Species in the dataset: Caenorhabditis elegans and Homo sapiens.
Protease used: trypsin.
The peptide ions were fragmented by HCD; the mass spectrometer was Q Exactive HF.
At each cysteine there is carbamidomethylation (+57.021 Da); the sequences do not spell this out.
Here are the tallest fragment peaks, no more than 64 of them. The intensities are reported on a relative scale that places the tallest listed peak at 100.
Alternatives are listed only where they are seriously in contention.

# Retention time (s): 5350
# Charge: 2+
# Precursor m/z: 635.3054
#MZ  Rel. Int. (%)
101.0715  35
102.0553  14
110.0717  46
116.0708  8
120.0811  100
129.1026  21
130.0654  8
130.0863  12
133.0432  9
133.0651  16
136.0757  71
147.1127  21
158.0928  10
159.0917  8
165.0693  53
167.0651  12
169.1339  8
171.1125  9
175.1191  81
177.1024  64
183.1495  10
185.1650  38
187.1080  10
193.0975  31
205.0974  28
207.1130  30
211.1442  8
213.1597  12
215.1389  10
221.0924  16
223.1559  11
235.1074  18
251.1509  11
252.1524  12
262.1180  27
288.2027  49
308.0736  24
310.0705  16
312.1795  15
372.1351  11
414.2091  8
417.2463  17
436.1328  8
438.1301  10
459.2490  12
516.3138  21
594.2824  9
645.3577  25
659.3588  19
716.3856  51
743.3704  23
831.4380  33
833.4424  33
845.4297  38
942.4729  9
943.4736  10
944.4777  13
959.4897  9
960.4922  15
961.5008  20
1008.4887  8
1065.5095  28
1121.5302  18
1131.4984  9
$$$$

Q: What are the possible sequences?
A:
1) GFGYEGSIFHR (prob. 99%)

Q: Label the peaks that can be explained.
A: y1 at 175.1191 | y2 at 312.1795 | y3 at 459.2490 | y5 at 659.3588 | y6 at 716.3856 | y7 at 845.4297 | y8 at 1008.4887 | y9 at 1065.5095 | b2 at 205.0974 | b3 at 262.1180 | y1-NH3 at 158.0928 | y7-H2O 2+ at 414.2091 | a2 at 177.1024 | int. GY-CO at 193.0975 | int. GY at 221.0924 | imm(E) at 102.0553 | imm(H) at 110.0717 | imm(F) at 120.0811 | imm(Y) at 136.0757
Likely co-fragmented peptide: M[+15.9949]CQWEVEIR, charge 2, m/z 633.79; its peaks: y2 at 288.2027 | b2 at 308.0736 | y3 at 417.2463 | b3 at 436.1328 | y4 at 516.3138 | y5 at 645.3577 | y6 at 831.4380 | y7 at 959.4897